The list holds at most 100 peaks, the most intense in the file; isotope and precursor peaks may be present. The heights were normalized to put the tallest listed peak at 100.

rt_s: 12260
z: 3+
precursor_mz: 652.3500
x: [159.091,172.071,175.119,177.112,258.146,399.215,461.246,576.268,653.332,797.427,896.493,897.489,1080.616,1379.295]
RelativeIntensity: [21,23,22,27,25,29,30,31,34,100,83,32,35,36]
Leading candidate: GNFEQLSVAIVGDILHSR (90%)
Theoretical neutral mass: 1954.0272 Da | Share of listed intensity explained: 61% | Bond coverage: 5 of 17 | Protein match: Aspartate carbamoyltransferase catalytic subunit (pyrB, Q59653) | Taxon: Pseudomonas aeruginosa | Neutral mass: 1954.028 Da | Order taken from the database: G1-N2, F3-V8, A9-I10, G12-S17
Assignments:
| m/z | ion |
|---|---|
| 175.119 | y1 +R |
| 797.427 | y7 |
| 896.493 | y8 +V |
| 1080.616 | y10 +AI |
| 172.071 | b2 +GN |
| 258.146 | internal-SVA |
| 897.489 | y8 isotope |

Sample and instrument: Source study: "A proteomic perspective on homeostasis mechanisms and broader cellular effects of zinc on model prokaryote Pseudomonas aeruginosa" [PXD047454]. The specimen is from Pseudomonas aeruginosa PAO1. Experimental condition: material: cells; medium: M9 minimal medium; time: 16 h (mid-log phase). Digestion enzyme: trypsin. MS instrument: Q Exactive.